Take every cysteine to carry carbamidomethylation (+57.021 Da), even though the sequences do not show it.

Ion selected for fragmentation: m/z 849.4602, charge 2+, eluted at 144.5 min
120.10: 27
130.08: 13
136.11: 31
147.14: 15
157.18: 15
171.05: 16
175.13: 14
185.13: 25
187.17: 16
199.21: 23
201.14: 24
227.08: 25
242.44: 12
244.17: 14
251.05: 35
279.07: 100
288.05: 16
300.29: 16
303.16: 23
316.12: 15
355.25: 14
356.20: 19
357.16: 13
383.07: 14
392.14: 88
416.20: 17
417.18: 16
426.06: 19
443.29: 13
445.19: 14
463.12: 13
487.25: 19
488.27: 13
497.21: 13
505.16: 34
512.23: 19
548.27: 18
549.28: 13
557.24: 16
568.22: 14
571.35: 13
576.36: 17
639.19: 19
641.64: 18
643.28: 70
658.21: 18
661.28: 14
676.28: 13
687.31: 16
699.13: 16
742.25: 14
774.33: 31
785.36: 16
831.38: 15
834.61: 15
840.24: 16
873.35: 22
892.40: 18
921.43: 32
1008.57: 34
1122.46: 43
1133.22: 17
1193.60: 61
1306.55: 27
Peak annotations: y1 +K 147.14, y3 +GV 303.16, y4 +L 416.20, y5 +A 487.25, y7 +TV 687.31, y9 +SF 921.43, y10 +S 1008.57, y11 +N 1122.46, y12 +A 1193.60, y13 +L 1306.55, b2 +DY 279.07, b3 +I 392.14, b4 +L 505.16, b5 +A 576.36, a2 251.05, a5 548.27, immonium F 120.10, immonium Y 136.11
Best hit: DYILANSSFTVALGVK
Est. probability: 0.99
Could also be: n/a
Molecular formula: C78H124N18O24
Mass error: +1.3 ppm
Share of listed intensity explained: 44%
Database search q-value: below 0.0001
Source protein: Putative virion structural protein 21 (SPN3US_0203, G5DEU6)
Protein's organism: Salmonella phage
Neutral mass: 1696.906 Da

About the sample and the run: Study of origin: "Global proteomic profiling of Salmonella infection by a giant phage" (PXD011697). The sample derives from Salmonella phage SPN3US. Sample conditions: material: cells; medium: M9CA medium with glucose. Digestion enzyme: trypsin. Analysis was carried out on Orbitrap Fusion Lumos. Fragment masses are of low resolution, good to about 0.5 m/z.